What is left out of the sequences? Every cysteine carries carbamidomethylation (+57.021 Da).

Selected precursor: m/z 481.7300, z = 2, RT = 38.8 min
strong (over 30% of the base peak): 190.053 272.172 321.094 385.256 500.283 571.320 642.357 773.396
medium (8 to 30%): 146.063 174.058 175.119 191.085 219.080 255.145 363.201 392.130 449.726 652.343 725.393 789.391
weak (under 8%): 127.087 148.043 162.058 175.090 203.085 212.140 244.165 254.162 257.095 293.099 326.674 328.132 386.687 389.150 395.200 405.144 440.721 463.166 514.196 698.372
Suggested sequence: (ac)-MM(ox)AADIPR, moderate, 65%; else (ac)-M(ox)MAADIPR, very low, 25%
Positional isomers that this scan does not fully resolve.
Ions assigned, taking the likeliest candidate:
175.12	y1
272.17	y2
385.26	y3
500.28	y4
571.32	y5
642.36	y6
789.39	y7
395.20	y7++
174.06	b1
321.09	b2
392.13	b3
463.17	b4
254.16	y2-H2O
255.15	y2-NH3
725.39	y7-CH4SO
363.20	y7-CH4SO++
386.69	y7-NH3++
257.10	b2-CH4SO
328.13	b3-CH4SO
514.20	b5-CH4SO
146.06	a1
293.10	a2
449.73	precursor-CH4SO++
191.09	M(ox)A-CO internal
219.08	M(ox)A internal
405.14	M(ox)AAD internal

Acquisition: The material is from Homo sapiens. Protein digestion was performed with trypsin. The fragmentation method was HCD.